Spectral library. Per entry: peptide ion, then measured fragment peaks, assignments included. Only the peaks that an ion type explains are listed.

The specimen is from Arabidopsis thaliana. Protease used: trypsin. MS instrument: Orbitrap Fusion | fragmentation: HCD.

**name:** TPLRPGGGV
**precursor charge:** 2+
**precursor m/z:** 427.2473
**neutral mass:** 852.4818
|#|Ion m/z|rel. int.|assignment|
|---:|---:|---:|---:|
|1|74.060|247|a_1|
|2|86.096|51|imm(L/I)|
|3|112.087|44|imm(R-NH3)|
|4|118.086|149|y_1|
|5|127.086|60|int PG-CO|
|6|155.081|64|int PG|
|7|171.112|287|a_2|
|8|175.107|103|y_2|
|9|181.098|32|b_2-H2O|
|10|199.107|145|b_2|
|11|212.103|58|int PGG|
|12|269.124|38|int PGGG|
|13|367.245|144|int PLR|
|14|376.724|863|y_8++|
|15|386.203|332|y_5|
|16|468.294|79|b_4|
|17|525.281|52|y_6-NH3|
|18|542.304|499|y_6|
|19|578.340|92|int PLRPGG|
|20|655.387|1000|y_7|
|21|679.390|37|b_7|
|22|736.415|54|b_8|
|23|752.441|524|y_8|
Confidence: 99%

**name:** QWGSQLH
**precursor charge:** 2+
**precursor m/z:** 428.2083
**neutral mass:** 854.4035
|#|Ion m/z|rel. int.|assignment|
|---:|---:|---:|---:|
|1|84.044|129|imm(Q-NH3)|
|2|86.096|60|imm(L/I)|
|3|101.071|195|a_1|
|4|110.071|377|imm(H)|
|5|117.066|21|int GS-CO|
|6|127.050|14|int GS-H2O|
|7|145.061|20|int GS|
|8|156.077|1000|y_1|
|9|159.092|88|imm(W)|
|10|198.089|18|int SQ-H2O|
|11|216.098|23|int SQ|
|12|251.151|35|y_2-H2O|
|13|255.109|56|int GSQ-H2O|
|14|262.134|17|y_5-H2O++|
|15|269.162|144|y_2|
|16|273.120|106|int GSQ|
|17|287.151|94|a_2|
|18|297.135|98|b_2-H2O|
|19|298.119|89|b_2-NH3|
|20|354.156|33|b_3-H2O|
|21|355.141|15|b_3-NH3|
|22|355.667|44|y_6-NH3++|
|23|379.209|32|y_3-H2O|
|24|380.193|76|y_3-NH3|
|25|386.204|35|int GSQL|
|26|397.220|25|y_3|
|27|419.204|105|precursor-H2O++|
|28|441.188|49|b_4-H2O|
|29|442.173|14|b_4-NH3|
|30|484.251|54|y_4|
|31|523.261|70|y_5-H2O|
|32|524.246|17|y_5-NH3|
|33|541.271|327|y_5|
|34|569.247|223|b_5-H2O|
|35|682.330|52|b_6-H2O|
|36|727.353|20|y_6|
Confidence: 99%